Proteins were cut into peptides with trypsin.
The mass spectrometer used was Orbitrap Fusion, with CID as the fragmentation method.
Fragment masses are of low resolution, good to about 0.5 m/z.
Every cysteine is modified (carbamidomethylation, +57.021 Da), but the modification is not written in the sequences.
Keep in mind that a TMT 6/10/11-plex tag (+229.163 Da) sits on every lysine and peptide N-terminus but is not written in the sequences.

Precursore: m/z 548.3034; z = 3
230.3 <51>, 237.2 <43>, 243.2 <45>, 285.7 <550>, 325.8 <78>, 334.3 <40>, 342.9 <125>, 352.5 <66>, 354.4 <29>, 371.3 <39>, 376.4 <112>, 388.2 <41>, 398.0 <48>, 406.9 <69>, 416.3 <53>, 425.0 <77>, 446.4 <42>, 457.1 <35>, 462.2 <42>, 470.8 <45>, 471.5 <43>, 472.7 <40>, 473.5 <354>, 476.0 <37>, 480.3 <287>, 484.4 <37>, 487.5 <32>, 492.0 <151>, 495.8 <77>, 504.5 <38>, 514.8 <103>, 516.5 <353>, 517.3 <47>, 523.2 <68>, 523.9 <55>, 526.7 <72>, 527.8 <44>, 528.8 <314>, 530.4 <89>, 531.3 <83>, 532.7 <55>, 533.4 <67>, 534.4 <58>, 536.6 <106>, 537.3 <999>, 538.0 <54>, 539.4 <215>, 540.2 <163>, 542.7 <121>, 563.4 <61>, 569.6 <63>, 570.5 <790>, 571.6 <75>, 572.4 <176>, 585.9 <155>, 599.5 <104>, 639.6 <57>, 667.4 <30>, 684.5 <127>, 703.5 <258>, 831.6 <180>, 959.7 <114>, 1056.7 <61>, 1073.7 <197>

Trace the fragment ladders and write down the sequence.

Precursor m/z = 548.3034, charge = 3+, neutral mass = 1641.888 Da.

y series, C-terminal residue first, counted from water plus a proton (19.018):
y1 376.4: +357.4 = K(+229.16)
y2 473.5: +97.1 = P
y3 570.5: +97.0 = P
y4 684.5: +114.0 = N
Final y -> MH+: 958.4 = an open gap

b ladder from the N-terminus, baseline proton = 1.007:
b ion 572.4: +571.4 = a gap that fits R + W, after taking off the terminal +229.16 (order open)
b ion 703.5: +131.1 = M
b ion 831.6: +128.1 = Q
b ion 959.7: +128.1 = Q
b ion 1073.7: +114.0 = N
Beyond the last b ion, up to the whole peptide (MH+, less water): 551.2 = an open gap

What the steps support is <571.4>MQQNPPK; they leave the rest open.

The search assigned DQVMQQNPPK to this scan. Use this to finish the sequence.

The gap of 571.4 is [TMT6plex]-DQV, calculated 571.317.
Whole peptide: calculated 1641.891 Da, measured 1641.888.

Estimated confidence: very high, 99%
Peak annotations: {"537.3": "b7 2+", "570.5": "y3", "285.7": "y3 2+", "473.5": "y2", "480.3": "b6 2+", "703.5": "b4", "1073.7": "b7", "831.6": "b5", "572.4": "b3", "585.9": "b8 2+ or y8 2+", "684.5": "y4", "342.9": "y4 2+", "542.7": "p-H2O 3+", "959.7": "b6", "376.4": "y1", "536.6": "y7 2+", "571.6": "y3 13C", "406.9": "y5 2+", "1056.7": "b7-NH3", "416.3": "b5 2+"}